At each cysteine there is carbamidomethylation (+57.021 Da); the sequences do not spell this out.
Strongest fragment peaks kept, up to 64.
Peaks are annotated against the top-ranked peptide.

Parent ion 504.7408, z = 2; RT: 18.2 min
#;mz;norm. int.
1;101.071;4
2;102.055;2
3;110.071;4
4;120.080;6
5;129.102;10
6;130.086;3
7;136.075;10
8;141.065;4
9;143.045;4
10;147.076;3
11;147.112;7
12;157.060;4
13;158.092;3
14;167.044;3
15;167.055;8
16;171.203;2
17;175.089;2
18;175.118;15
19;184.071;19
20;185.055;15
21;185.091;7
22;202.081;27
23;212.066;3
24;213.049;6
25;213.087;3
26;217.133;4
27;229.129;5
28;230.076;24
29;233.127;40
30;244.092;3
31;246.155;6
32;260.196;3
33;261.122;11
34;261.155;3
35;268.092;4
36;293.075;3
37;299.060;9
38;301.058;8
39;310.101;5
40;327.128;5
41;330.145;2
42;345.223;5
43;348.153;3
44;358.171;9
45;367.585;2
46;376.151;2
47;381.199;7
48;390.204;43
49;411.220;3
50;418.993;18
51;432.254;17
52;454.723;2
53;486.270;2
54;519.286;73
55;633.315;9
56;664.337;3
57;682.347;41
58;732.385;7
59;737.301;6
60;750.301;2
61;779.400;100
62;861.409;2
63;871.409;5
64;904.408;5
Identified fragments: y1 +R at 175.118, y2 +A at 246.155, y3 +V at 345.223, y4 +S at 432.254, y5 +S at 519.286, y6 +Y at 682.347, y7 +P at 779.400, y7^2 at 390.204, b2 +ND at 230.076, b3 +P at 327.128, y1-NH3 at 158.092, y2-NH3 at 229.129, y6-H2O at 664.337, y7-H2O^2 at 381.199, b2-H2O at 212.066, b2-NH3 at 213.049, b3-NH3 at 310.101, a2 at 202.081, int(DP-CO) at 185.091, int(DP) at 213.087, int(PY-CO) at 233.127, int(PY) at 261.122, int(PYS-H2O) at 330.145, int(PYS) at 348.153, int(DPY) at 376.151, Imm-Y at 136.075
Hits:
1. NDPYSSVAR (secure, 99%)
Modified residues: none; Calculated monoisotopic mass: 1007.4672 Da; Backbone bonds with an ion: 7 of 8; Source protein: Vinculin (LOC116293823, A0A6P8HPZ5); Position in protein: 96-104; Order not shown by the fragments: N1-D2

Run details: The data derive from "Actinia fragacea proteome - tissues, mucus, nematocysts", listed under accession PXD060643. The biological source of the sample is Actinia fragacea. Sample details: extract: SDT buffer protein extract, trypsin digest. The protease here was trypsin. For these measurements the instrument was Q Exactive HF.